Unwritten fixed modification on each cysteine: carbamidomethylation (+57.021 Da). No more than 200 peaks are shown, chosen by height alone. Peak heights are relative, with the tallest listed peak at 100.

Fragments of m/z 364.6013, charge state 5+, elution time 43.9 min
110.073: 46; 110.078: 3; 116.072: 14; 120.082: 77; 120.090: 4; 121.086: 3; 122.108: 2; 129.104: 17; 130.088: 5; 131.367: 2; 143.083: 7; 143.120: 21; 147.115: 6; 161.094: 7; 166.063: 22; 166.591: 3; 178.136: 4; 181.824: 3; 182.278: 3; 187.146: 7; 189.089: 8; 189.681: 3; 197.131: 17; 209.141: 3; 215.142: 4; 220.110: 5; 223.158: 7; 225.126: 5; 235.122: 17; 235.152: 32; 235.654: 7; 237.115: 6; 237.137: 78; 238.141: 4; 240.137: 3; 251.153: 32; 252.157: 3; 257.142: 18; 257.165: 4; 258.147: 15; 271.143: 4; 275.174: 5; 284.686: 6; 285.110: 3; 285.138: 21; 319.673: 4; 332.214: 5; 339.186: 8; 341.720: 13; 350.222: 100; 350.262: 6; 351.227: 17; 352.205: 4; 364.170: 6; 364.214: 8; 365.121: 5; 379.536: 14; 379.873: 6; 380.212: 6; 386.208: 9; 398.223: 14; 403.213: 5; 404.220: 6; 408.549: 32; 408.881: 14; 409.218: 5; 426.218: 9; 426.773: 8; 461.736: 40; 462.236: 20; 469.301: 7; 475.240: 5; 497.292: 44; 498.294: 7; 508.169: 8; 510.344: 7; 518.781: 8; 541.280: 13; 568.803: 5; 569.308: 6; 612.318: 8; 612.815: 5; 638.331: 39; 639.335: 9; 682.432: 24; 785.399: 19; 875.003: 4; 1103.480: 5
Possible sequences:
* VHLFVSTLHFPHEQK (0.99)
Chemical formula: C86H127N23O21 | Theoretical neutral mass: 1817.9577 Da | Mass error: +6.8 ppm | Intensity explained: 73% | Bond coverage: 12 of 14 | Protein match: Torsin-1B (TOR1B, O14657) | Residues: 136-150 | Taxon: Homo sapiens | Observed mass: 1817.970 Da | Order taken from the database: V1-H2, T7-L8
Peak identities: H immonium (110.073) | F immonium (120.082) | F immonium iso1 (121.086) | y_1-H2O (129.104) | y_1-NH3 (130.088) | y_1 (147.115) | int. ST-CO (161.094) | int. TL-CO (187.146) | int. ST (189.089) | int. TL-H2O (197.131) | a_2 (209.141) | int. TL (215.142) | int. HL-CO (223.158) | int. PH (235.122) | b_2 (237.137) | b_2 iso1 (238.141) | int. HL (251.153) | int. HL iso1 (252.157) | int. HF-CO (257.142) | y_2-H2O (257.165) | y_4++ (271.143) | y_2 (275.174) | int. HF (285.138) | y_5++ (319.673) | b_3-H2O (332.214) | b_3 (350.222) | b_3 iso1 (351.227) | y_9+++ (379.536) | y_9+++ iso1 (379.873) | y_3-H2O (386.208) | int. HLF (398.223) | y_3 (404.220) | y_10+++ (408.549) | y_10+++ iso1 (408.881) | y_10+++ iso2 (409.218) | y_7++ (461.736) | y_7++ iso1 (462.236) | a_4 (469.301) | b_4 (497.292) | b_4 iso1 (498.294) | y_4 (541.280) | y_9++ (568.803) | y_9++ iso1 (569.308) | y_10++ (612.318) | y_10++ iso1 (612.815) | y_5 (638.331) | y_5 iso1 (639.335) | y_6 (785.399)

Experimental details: The sample material stems from Homo sapiens. Precursor fragmentation: HCD.